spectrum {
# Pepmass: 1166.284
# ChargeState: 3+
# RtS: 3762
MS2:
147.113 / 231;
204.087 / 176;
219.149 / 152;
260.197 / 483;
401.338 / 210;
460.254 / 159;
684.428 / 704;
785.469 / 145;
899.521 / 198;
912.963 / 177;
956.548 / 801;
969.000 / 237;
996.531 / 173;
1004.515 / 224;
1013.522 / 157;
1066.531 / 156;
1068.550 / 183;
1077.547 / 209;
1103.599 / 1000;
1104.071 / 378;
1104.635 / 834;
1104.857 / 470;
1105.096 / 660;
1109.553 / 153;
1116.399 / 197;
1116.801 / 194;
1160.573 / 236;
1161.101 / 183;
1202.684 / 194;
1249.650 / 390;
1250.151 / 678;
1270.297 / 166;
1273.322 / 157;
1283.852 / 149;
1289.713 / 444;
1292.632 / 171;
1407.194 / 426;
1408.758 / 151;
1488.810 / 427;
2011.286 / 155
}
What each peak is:
ion	m/z
y1 +K	147.113
y2 +I	260.197
y6	684.428
y7 +T	785.469
y8 +N	899.521
y9 +G	956.548
y10 +F	1103.599
y11 +V	1202.684
y12 +S	1289.713
y15 +GAA	1488.810
b19++	969.000
b20++ +A	1004.515
b22++ +GA	1068.550
b23++ +A	1104.071
Ranking:
1. GDNPNKPMNPLITGVFGAIAGAASVFGNTPLDVIK via the M+1 peak (prob. 0.90)
Modified residues: none
Chemical formula: C157H251N41O47S
Theoretical neutral mass: 3494.8232 Da
Share of listed intensity explained: 45%
Backbone bonds with an ion: 12 of 34
Source protein: Tricarboxylate transport protein, mitochondrial (SLC25A1, P53007)
Precursor neutral mass: 3495.830 Da (M+1 peak)
Order taken from the database: G1-I19, G21-A22, P30-V33

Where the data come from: In terms of species, the sample is from Homo sapiens. Cleavage enzyme: trypsin. The experiment used HCD for fragmentation.